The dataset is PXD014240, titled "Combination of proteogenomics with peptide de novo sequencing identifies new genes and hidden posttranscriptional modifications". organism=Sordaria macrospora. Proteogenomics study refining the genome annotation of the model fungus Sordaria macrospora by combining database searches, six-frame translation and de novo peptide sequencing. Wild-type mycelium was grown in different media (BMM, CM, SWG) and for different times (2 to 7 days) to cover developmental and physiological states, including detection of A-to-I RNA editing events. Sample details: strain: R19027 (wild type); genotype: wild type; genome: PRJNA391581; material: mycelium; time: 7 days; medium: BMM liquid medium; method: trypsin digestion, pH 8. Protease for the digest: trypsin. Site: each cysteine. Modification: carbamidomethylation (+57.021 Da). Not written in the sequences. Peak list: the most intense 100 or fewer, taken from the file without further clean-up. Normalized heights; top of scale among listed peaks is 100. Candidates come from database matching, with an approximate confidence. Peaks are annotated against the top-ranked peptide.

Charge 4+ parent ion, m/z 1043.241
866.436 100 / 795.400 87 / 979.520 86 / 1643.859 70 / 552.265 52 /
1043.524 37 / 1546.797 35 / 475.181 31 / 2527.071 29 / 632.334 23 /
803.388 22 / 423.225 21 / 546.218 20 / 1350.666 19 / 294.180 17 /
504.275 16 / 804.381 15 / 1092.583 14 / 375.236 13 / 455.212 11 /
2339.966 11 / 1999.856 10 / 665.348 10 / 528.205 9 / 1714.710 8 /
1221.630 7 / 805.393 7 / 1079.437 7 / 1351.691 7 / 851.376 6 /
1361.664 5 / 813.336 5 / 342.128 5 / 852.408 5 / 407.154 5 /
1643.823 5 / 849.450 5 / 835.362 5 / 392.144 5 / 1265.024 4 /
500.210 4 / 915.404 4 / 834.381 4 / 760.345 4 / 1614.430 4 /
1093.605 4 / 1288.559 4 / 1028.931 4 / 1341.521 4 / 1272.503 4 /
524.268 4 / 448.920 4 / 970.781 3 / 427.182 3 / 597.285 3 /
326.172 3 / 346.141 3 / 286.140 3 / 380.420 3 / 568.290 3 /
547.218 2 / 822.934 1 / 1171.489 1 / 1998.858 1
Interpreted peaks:
375.236: y(3)
504.275: y(4)
632.334: y(5)
795.400: y(6)
866.436: y(7)
979.520: y(8)
1092.583: y(9)
1221.630: y(10)
1350.666: y(11)
1546.797: y(13)
1643.859: y(14)
286.140: b(3)
597.285: b(6)
1999.856: b(18)
2527.071: b(22)
294.180: internal-PPV
326.172: internal-IDP
342.128: internal-PDE
423.225: internal-PPVE
427.182: internal-DPDV
455.212: internal-EIPD
528.205: internal-PDEW
552.265: internal-PPVEE
665.348: internal-PPVEEI
Proposed peptide: GIDPDVDNPELCHAHSEIPDEWPPVEEILAYQETVR
Confidence: fairly confident, 90%
PTMs: only the fixed ones | Formula: C183H273N47O63S | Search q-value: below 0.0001 | From protein: Sulfatase-modifying factor enzyme domain-containing protein (SMACR_01803, A0A8S9A3S9) | Position in protein: 310-345 | Protein's organism: Sordaria macrospora | Precursor neutral mass: 4168.935 Da | Stretches of unproven order: G1-D3, P4-V6, D7-I18, P19-W22, P24-V25, T34-R36